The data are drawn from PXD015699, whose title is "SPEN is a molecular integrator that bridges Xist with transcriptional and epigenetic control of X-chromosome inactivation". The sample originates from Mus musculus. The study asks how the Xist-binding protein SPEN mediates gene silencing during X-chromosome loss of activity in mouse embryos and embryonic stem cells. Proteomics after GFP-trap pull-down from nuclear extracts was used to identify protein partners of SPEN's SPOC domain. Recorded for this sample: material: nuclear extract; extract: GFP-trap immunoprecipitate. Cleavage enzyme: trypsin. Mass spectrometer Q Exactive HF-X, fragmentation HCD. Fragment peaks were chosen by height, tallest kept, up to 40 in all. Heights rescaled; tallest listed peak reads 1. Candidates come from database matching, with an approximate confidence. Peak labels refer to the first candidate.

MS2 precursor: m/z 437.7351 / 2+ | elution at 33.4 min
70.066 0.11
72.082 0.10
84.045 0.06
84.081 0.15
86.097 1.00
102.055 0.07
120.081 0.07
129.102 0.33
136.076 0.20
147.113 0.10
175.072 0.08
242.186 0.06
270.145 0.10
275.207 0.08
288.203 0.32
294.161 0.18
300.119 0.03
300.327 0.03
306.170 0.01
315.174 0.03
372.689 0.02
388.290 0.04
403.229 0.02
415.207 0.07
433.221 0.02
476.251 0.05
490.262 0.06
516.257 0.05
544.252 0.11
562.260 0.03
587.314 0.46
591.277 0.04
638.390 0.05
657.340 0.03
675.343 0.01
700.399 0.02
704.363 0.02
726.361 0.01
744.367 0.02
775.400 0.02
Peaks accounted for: 288.203 [y2] | 403.229 [y3] | 490.262 [y4] | 587.314 [y5] | 294.161 [y5²⁺] | 700.399 [y6] | 175.072 [b2] | 270.145 [b3-H2O] | 300.119 [int(PSD)] | 70.066 [Imm-P] | 86.097 [Imm-L/I]
Candidates:
1) SSLPSDLR, probability 99%
Molecular formula: C36H63N11O14
Bonds covered: 5 of 7
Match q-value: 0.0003
From protein: Histone-lysine N-methyltransferase SETD5 (Setd5, Q5XJV7)
Residues: 1379-1386
Organism: Mus musculus